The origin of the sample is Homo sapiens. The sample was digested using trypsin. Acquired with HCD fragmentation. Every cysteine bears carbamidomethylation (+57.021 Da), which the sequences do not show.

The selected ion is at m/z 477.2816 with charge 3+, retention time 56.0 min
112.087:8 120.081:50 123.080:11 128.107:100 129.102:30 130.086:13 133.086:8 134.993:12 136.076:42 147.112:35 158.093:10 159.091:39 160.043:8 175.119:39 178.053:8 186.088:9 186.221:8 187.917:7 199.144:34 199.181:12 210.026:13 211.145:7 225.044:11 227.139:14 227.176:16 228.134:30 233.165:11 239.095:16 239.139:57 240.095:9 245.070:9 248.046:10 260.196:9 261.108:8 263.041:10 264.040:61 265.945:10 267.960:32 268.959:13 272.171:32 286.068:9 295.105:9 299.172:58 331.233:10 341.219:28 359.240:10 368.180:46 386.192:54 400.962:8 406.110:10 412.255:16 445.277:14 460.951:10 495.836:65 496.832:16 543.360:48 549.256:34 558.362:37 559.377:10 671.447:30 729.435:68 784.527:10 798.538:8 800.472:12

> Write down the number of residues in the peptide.
The peptide has 12 residues.

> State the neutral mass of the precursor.
The m/z less the proton mass (1.00728), all multiplied by 3, is 1428.823 Da.

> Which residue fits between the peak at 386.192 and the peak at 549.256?
A gap of 163.064 fits tyrosine (Y), residue mass 163.063.

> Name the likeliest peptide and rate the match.
[+42.0106]-LTEYPLIINAIK (confidence 99%)

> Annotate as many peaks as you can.
a1 at 128.107 | INA internal at 299.172 | b2-H2O at 239.139 | b3 at 386.192 | b3-H2O at 368.180 | Imm-Y at 136.076 | y5 at 558.362 | y1 at 147.112 | b4 at 549.256 | y6 at 671.447 | y1-H2O at 129.102 | IIN internal at 341.219 | IINA internal at 412.255 | y4 at 445.277 | y1-NH3 at 130.086 | y7 at 784.527 | y3 at 331.233 | y2 at 260.196

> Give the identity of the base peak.
m/z 128.107: a1, the first residue (L), charge 1+, minus CO.

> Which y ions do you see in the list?
y1, y2, y3, y4, y5, y6 and y7.